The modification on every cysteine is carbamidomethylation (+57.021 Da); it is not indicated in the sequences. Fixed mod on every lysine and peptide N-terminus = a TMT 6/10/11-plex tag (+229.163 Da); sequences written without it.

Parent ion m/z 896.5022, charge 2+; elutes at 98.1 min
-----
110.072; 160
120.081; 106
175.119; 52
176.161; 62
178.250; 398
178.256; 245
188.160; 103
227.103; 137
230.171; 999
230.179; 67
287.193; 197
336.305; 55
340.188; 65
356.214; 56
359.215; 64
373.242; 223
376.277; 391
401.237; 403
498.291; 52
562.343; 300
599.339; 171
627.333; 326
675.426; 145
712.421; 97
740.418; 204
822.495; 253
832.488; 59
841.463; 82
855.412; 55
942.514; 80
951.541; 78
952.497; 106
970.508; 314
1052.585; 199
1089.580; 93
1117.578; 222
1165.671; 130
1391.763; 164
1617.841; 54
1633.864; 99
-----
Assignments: 376.277 y1 +K, 562.343 y3 +GE, 675.426 y4 +L, 822.495 y5 +F, 951.541 y6 +E, 1052.585 y7 +T, 1165.671 y8 +L, 1391.763 y10 +PE, 287.193 b1 +G, 401.237 b2 +N, 498.291 b3 +P, 627.333 b4 +E, 740.418 b5 +L, 841.463 b6 +T, 970.508 b7 +E, 1117.578 b8 +F, 952.497 b7-H2O, 373.242 a2, 599.339 a4, 712.421 a5, 942.514 a7, 1089.580 a8, 227.103 internal-PE, 340.188 internal-PEL, 120.081 immonium F, 230.171 whole tag
Top candidate: GNPELTEFLGEK [high]
Modifications: only the fixed ones; Elemental formula: C75[13C]8H132N16[15N]2O25; Backbone bonds with an ion: 10 of 11; Protein: Orn/Lys/Arg decarboxylase major region (Dhaf_0181, B8FZG6); Protein positions: 36-47; Observed mass: 1790.990 Da

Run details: Organism: Desulfitobacterium hafniense DCB-2. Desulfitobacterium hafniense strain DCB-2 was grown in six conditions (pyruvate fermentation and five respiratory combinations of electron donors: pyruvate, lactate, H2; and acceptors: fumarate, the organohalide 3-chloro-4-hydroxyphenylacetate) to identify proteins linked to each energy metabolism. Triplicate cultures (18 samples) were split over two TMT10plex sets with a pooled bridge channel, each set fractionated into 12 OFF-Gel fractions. Sample details: strain: DCB-2; material: cells; extract: OFF-Gel peptide fraction; fraction: 01. Peptides were produced with trypsin as the protease. MS2 spectra: HCD, acquired on Orbitrap Fusion Lumos.